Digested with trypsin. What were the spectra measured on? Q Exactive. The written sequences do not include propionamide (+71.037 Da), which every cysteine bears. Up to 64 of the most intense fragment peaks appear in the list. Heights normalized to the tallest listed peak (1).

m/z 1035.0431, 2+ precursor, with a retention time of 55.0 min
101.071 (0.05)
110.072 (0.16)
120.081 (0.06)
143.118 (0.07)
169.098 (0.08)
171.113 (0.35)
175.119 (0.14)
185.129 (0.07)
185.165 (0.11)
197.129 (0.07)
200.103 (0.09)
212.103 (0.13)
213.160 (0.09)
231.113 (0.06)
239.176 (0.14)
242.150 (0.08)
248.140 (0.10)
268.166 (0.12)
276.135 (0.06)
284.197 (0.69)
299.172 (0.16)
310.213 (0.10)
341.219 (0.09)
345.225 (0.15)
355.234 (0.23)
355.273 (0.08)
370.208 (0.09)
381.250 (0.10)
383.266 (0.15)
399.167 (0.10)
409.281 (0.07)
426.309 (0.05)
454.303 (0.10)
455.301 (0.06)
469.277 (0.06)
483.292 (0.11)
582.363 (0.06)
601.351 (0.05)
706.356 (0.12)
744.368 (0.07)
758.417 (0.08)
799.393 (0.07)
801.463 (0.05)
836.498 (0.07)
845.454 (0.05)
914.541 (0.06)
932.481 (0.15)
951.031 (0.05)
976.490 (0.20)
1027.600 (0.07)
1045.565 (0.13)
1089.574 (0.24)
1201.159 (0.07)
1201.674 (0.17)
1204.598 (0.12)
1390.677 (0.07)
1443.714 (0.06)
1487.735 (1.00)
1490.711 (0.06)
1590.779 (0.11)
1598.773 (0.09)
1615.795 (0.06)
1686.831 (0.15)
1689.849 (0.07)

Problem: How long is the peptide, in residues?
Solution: 19 residues.

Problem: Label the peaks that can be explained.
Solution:
y1	175.119
y6	706.356
y9	976.490
y10	1089.574
y11	1204.598
y12	1390.677
y13	1487.735
y13++	744.368
y14	1615.795
y15	1686.831
b2	171.113
b3	284.197
b4	383.266
b5	454.303
b6	582.363
y14-NH3	1598.773
y14-H2O++	799.393
a2	143.118
a4	355.273
a5	426.309
internal-AL	185.129
internal-LV-CO	185.165
internal-AQ	200.103
internal-LV	213.160
internal-VAQ	299.172
internal-ALVA	355.234
internal-PWD	399.167
Q immonium	101.071

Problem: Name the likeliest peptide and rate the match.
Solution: VALVAQPWDLGNVSAMLER
Probability: 0.90

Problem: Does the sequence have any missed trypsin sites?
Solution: No.

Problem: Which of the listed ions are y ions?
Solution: y1, y6, y9, y10, y11, y12, y13, y14 and y15.

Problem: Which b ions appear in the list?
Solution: b2, b3, b4, b5 and b6.